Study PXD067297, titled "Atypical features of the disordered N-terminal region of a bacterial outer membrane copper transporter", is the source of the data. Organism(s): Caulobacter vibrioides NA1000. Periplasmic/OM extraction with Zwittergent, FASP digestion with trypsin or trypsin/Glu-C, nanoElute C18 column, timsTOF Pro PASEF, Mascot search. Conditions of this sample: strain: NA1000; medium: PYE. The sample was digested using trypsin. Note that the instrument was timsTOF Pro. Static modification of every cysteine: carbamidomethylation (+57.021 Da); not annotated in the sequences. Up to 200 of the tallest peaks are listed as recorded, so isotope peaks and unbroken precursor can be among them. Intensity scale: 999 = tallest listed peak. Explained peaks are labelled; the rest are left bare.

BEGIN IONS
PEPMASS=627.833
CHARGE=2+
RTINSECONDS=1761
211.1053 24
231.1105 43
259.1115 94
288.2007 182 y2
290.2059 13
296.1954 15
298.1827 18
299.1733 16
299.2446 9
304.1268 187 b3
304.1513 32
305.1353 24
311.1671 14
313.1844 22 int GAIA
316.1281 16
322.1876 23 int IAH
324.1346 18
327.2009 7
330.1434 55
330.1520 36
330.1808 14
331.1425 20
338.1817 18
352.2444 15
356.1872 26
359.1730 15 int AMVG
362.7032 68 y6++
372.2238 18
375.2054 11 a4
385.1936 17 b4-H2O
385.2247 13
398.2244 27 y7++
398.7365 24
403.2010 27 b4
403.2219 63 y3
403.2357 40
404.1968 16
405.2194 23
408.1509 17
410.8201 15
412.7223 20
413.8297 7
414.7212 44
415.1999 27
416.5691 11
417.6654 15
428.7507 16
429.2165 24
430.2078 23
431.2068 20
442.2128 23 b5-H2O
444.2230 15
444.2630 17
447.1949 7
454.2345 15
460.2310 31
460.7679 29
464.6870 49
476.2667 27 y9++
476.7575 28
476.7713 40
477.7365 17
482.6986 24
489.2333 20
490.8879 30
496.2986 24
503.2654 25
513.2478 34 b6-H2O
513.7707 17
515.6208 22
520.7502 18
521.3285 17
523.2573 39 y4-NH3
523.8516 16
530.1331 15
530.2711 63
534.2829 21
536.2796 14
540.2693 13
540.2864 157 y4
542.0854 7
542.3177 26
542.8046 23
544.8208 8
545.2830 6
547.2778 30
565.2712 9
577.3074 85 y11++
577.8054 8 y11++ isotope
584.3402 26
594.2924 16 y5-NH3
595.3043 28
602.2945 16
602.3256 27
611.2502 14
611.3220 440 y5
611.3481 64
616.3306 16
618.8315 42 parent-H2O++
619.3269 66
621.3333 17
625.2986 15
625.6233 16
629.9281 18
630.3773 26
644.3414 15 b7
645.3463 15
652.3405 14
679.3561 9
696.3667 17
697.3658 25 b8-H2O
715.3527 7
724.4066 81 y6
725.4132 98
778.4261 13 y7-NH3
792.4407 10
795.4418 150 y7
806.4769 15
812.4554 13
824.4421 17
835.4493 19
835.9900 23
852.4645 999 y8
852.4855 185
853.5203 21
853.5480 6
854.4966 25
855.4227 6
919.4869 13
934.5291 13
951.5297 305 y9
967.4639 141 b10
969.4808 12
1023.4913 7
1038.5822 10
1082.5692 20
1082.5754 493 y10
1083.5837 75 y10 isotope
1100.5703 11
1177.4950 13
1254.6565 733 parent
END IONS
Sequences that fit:
1. TAMVGAIAHDLR, probability 0.99
Mods: none; Molecular formula: C53H91N17O16S; Theoretical neutral mass: 1253.6550 Da; Explained intensity: 64%; Cleavages seen: 10 of 11; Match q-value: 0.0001; Protein: histidine kinase (CCNA_01239, A0A0H3C621); Residues: 274-285; Species: Caulobacter vibrioides; Measured neutral mass: 1253.651 Da; Residues the ladder does not order: L11-R12